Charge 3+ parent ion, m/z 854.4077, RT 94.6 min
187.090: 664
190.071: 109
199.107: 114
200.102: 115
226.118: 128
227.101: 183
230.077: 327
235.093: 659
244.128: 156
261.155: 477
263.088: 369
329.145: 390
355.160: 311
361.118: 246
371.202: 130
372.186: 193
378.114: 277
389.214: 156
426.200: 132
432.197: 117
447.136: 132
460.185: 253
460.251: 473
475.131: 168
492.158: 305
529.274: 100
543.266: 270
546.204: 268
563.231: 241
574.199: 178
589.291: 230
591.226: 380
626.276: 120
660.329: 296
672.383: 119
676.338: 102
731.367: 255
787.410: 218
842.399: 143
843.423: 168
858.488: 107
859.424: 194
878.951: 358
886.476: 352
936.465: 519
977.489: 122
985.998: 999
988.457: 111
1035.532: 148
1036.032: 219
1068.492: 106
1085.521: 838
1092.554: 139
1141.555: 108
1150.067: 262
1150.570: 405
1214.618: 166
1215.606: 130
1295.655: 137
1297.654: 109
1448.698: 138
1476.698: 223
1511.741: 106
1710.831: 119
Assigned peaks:
* 261.16 = y2 +NK
* 389.21 = y3 +Q
* 460.25 = y4 +A
* 589.29 = y5 +E
* 660.33 = y6 +A
* 731.37 = y7 +A
* 859.42 = y8 +Q
* 1085.52 = y10 +PE
* 543.27 = y10^2+
* 1295.66 = y12 +PL
* 878.95 = y16^2+
* 936.47 = y17^2+ +D
* 986.00 = y18^2+ +V
* 1035.53 = y19^2+ +V
* 1092.55 = y20^2+ +N
* 1150.07 = y21^2+ +D
* 263.09 = b2 +MM
* 378.11 = b3 +D
* 492.16 = b4 +N
* 591.23 = b5 +V
* 1476.70 = b13
* 244.13 = y2-NH3
* 371.20 = y3-H2O
* 372.19 = y3-NH3
* 842.40 = y8-NH3
* 1068.49 = y10-NH3
* 977.49 = y18-NH3^2+
* 1141.56 = y21-NH3^2+
* 475.13 = b4-NH3
* 574.20 = b5-NH3
* 235.09 = a2
* 563.23 = a5
* 1448.70 = a13
* 199.11 = int. PE-CO
* 200.10 = int. QA
* 227.10 = int. PE
* 230.08 = int. DN
* 329.15 = int. DNV
* 355.16 = int. PEQ
* 361.12 = int. MDN
* 426.20 = int. PEQA
* 460.19 = int. MDNV
* 626.28 = int. PEQAAE
* 1036.03 = y19^2+ isotope
* 1150.57 = y21^2+ isotope
Candidates, best first:
  MMDNVVDASRFPLPEQAAEAQNK - 0.99
Modified residues: none
Mass error: -1.5 ppm
Intensity explained: 79%
Cleavages seen: 15 of 22
Neutral mass: 2560.201 Da

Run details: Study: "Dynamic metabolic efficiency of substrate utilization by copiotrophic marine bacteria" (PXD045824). The study covers Alteromonas macleodii and Ruegeria pomeroyi DSS-3. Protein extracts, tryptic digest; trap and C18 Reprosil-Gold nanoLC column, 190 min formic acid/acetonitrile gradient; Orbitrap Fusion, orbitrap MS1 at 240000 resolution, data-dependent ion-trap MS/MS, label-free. Sample conditions: strain: DSS-3; material: cells; medium: acetate. Cleavage enzyme: trypsin. Data were collected on Orbitrap Fusion.